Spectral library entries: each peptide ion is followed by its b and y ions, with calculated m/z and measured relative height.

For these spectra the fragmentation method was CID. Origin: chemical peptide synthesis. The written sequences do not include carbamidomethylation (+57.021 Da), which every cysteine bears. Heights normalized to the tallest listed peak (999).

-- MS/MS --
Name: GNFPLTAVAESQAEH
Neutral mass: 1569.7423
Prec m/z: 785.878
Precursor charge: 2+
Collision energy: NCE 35
"n","M/Z","I","annotation"
"1","285.119","13","y2"
"2","319.140","74","b3"
"3","356.156","76","y3"
"4","386.167","1","y7 2+"
"5","416.193","19","b4"
"6","435.701","1","y8 2+"
"7","471.220","3","y9 2+"
"8","484.215","81","y4"
"9","521.744","5","y10 2+"
"10","529.277","47","b5"
"11","571.247","365","y5"
"12","578.286","13","y11 2+"
"13","626.812","589","y12 2+"
"14","630.325","122","b6"
"15","700.290","999","y6"
"16","700.346","999","y13 2+"
"17","701.362","444","b7"
"18","757.368","20","y14 2+"
"19","771.327","543","y7"
"20","800.430","186","b8"
"21","870.395","539","y8"
"22","871.467","387","b9"
"23","941.432","390","y9"
"24","1000.510","153","b10"
"25","1042.480","343","y10"
"26","1087.542","60","b11"
"27","1155.564","63","y11"
"28","1215.600","59","b12"
"29","1252.617","463","y12"
"30","1286.638","19","b13"
"31","1399.685","14","y13"
"32","1415.680","33","b14"

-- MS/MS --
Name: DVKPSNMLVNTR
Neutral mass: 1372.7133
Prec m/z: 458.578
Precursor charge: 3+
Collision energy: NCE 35
"n","M/Z","I","annotation"
"1","172.102","1","b3 2+"
"2","175.119","3","y1"
"3","195.608","1","y3 2+"
"4","215.103","33","b2"
"5","245.143","67","y4 2+"
"6","264.145","1","b5 2+"
"7","276.167","17","y2"
"8","301.685","108","y5 2+"
"9","321.166","10","b6 2+"
"10","343.198","53","b3"
"11","367.205","40","y6 2+"
"12","386.687","211","b7 2+"
"13","390.210","320","y3"
"14","424.226","4","y7 2+"
"15","440.250","11","b4"
"16","443.229","999","b8 2+"
"17","489.278","968","y4"
"18","492.763","164","b9 2+"
"19","516.269","13","y9 2+"
"20","527.282","6","b5"
"21","549.784","13","b10 2+"
"22","580.316","203","y10 2+"
"23","600.308","8","b11 2+"
"24","602.362","229","y5"
"25","629.850","1","y11 2+"
"26","641.325","153","b6"
"27","733.403","12","y6"
"28","772.366","382","b7"
"29","885.450","72","b8"
"30","984.518","1","b9"

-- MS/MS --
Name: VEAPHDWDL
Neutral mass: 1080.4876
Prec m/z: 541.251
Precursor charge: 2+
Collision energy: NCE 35
"n","M/Z","I","annotation"
"1","229.118","446","b2"
"2","247.129","63","y2"
"3","300.155","100","b3"
"4","325.151","2","b6 2+"
"5","343.151","3","y5 2+"
"6","391.677","3","y6 2+"
"7","397.208","5","b4"
"8","418.190","13","b7 2+"
"9","427.196","77","y7 2+"
"10","433.208","49","y3"
"11","475.704","999","b8 2+"
"12","491.717","59","y8 2+"
"13","534.267","45","b5"
"14","548.235","3","y4"
"15","649.294","81","b6"
"16","685.294","60","y5"
"17","782.347","259","y6"
"18","835.373","144","b7"
"19","853.384","949","y7"
"20","950.400","237","b8"
"21","982.427","62","y8"

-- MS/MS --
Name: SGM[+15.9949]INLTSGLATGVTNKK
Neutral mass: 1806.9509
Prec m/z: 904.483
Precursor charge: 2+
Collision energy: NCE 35
"n","M/Z","I","annotation"
"1","275.208","16","y2"
"2","292.096","73","b3"
"3","389.251","82","y3"
"4","405.180","31","b4"
"5","466.282","27","y9 2+"
"6","490.298","251","y4"
"7","519.223","82","b5"
"8","538.309","24","y11 2+"
"9","589.367","77","y5"
"10","632.307","171","b6"
"11","645.375","51","y13 2+"
"12","646.388","331","y6"
"13","702.396","172","y14 2+"
"14","733.355","88","b7"
"15","747.436","495","y7"
"16","758.938","256","y15 2+"
"17","818.473","559","y8"
"18","820.387","58","b8"
"19","831.430","50","b17 2+"
"20","832.456","128","y16 2+"
"21","877.408","113","b9"
"22","931.557","135","y9"
"23","988.579","514","y10"
"24","990.492","100","b10"
"25","1061.530","98","b11"
"26","1075.611","754","y11"
"27","1162.577","54","b12"
"28","1176.658","999","y12"
"29","1219.599","27","b13"
"30","1289.742","340","y13"
"31","1318.667","75","b14"
"32","1403.785","374","y14"
"33","1419.715","34","b15"
"34","1516.869","41","y15"
"35","1533.758","19","b16"
"36","1661.853","27","b17"
"37","1663.905","3","y16"

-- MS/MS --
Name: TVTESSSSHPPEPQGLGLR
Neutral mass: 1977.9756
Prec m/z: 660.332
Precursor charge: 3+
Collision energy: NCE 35
"n","M/Z","I","annotation"
"1","201.123","34","b2"
"2","258.169","7","y5 2+"
"3","288.203","3","y2"
"4","302.171","18","b3"
"5","322.198","4","y6 2+"
"6","345.224","5","y3"
"7","370.724","31","y7 2+"
"8","431.214","24","b4"
"9","435.246","4","y8 2+"
"10","458.309","12","y4"
"11","515.330","28","y5"
"12","518.246","18","b5"
"13","532.298","102","y10 2+"
"14","600.828","32","y11 2+"
"15","605.278","24","b6"
"16","620.278","37","b12 2+"
"17","643.389","122","y6"
"18","644.344","95","y12 2+"
"19","687.860","122","y13 2+"
"20","692.310","9","b7"
"21","731.376","127","y14 2+"
"22","732.834","36","b14 2+"
"23","740.441","32","y7"
"24","761.344","10","b15 2+"
"25","774.892","238","y15 2+"
"26","779.342","17","b8"
"27","817.886","21","b16 2+"
"28","839.413","101","y16 2+"
"29","846.397","11","b17 2+"
"30","889.937","999","y17 2+"
"31","916.401","15","b9"
"32","939.471","6","y18 2+"
"33","966.537","6","y9"
"34","1063.589","11","y10"
"35","1110.506","1","b11"
"36","1200.648","1","y11"
"37","1239.549","4","b12"

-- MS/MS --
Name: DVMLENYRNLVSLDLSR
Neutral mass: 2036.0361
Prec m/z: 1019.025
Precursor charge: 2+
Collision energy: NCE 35
"n","M/Z","I","annotation"
"1","346.143","16","b3"
"2","375.235","216","y3"
"3","459.227","7","b4"
"4","490.262","40","y4"
"5","511.242","2","b8 2+"
"6","568.264","9","b9 2+"
"7","588.270","9","b5"
"8","603.346","19","y5"
"9","624.806","19","b10 2+"
"10","668.373","25","y11 2+"
"11","674.340","11","b11 2+"
"12","690.378","106","y6"
"13","702.313","10","b6"
"14","725.394","112","y12 2+"
"15","774.398","10","b13 2+"
"16","789.446","59","y7"
"17","846.457","33","y14 2+"
"18","865.376","24","b7"
"19","888.453","31","b15 2+"
"20","902.531","56","y8"
"21","911.978","64","y15 2+"
"22","961.512","999","y16 2+"
"23","1021.477","6","b8"
"24","1135.520","29","b9"
"25","1172.675","16","y10"
"26","1248.604","37","b10"
"27","1335.738","2","y11"
"28","1347.673","83","b11"
"29","1434.705","27","b12"
"30","1449.781","9","y12"
"31","1547.789","80","b13"
"32","1578.823","2","y13"
"33","1662.816","360","b14"
"34","1691.907","1","y14"
"35","1775.900","18","b15"
"36","1862.932","40","b16"

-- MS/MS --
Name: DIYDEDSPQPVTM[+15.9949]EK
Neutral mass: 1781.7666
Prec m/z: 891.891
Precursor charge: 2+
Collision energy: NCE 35
"n","M/Z","I","annotation"
"1","276.155","14","y2"
"2","392.182","23","b3"
"3","423.191","69","y3"
"4","473.239","8","y8 2+"
"5","507.209","36","b4"
"6","516.755","4","y9 2+"
"7","524.238","318","y4"
"8","574.269","6","y10 2+"
"9","623.307","12","y5"
"10","636.251","77","b5"
"11","638.790","11","y11 2+"
"12","696.303","18","y12 2+"
"13","720.360","999","y6"
"14","751.278","111","b6"
"15","777.835","275","y13 2+"
"16","834.377","9","y14 2+"
"17","838.310","333","b7"
"18","848.418","35","y7"
"19","935.363","16","b8"
"20","945.471","471","y8"
"21","1032.503","255","y9"
"22","1063.422","524","b9"
"23","1147.530","151","y10"
"24","1160.474","4","b10"
"25","1259.543","273","b11"
"26","1276.573","58","y11"
"27","1360.590","71","b12"
"28","1391.599","63","y12"
"29","1507.626","35","b13"
"30","1554.663","8","y13"
"31","1636.668","27","b14"